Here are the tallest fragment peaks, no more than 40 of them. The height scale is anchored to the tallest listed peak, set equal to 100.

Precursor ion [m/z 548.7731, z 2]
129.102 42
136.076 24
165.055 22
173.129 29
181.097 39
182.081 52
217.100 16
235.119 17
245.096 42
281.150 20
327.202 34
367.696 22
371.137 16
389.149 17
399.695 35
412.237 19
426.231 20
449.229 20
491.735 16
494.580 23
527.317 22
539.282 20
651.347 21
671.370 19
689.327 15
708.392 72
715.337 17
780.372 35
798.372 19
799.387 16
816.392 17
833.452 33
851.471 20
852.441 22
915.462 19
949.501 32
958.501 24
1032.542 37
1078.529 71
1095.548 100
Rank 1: M[+15.9949]PGSPTKTVY (99%)
PTMs: oxidation on M1 | Calculated monoisotopic mass: 1095.5270 Da | Error: +4.2 ppm | Explained intensity: 46% | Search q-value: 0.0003 | Protein: E3 ubiquitin-protein ligase MSL2 (MSL2, Q9HCI7) | Protein positions: 444-453 | Organism: Homo sapiens | Precursor neutral mass: 1095.532 Da | Order taken from the database: G3-S4, P5-K7
Explained peaks:
* 182.081 = y1+ +Y
* 281.150 = y2+ +V
* 708.392 = y6+
* 852.441 = y8+ +GS
* 949.501 = y9+ +P
* 245.096 = b2+ +M[+15.9949]P
* 389.149 = b4+ +GS
* 715.337 = b7+ +PTK
* 816.392 = b8+ +T
* 915.462 = b9+ +V
* 181.097 = b2-CH4SO+
* 371.137 = b4-H2O+
* 651.347 = b7-CH4SO+
* 399.695 = b8-H2O++
* 449.229 = b9-H2O++
* 217.100 = a2+
* 327.202 = internal PTK
* 527.317 = internal PTKTV
* 136.076 = immonium Y

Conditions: Sample source (organism): Homo sapiens. Sample conditions: strain: C1R.B*35:01; material: B-lymphoblastoid cells; genotype: transfected with HLA-B*35:01; treatment: uninfected; extract: HLA class I peptides immunopurified with W6/32 antibody; fraction: pool 1. Digestion enzyme: none used. The measurements were made on Q Exactive.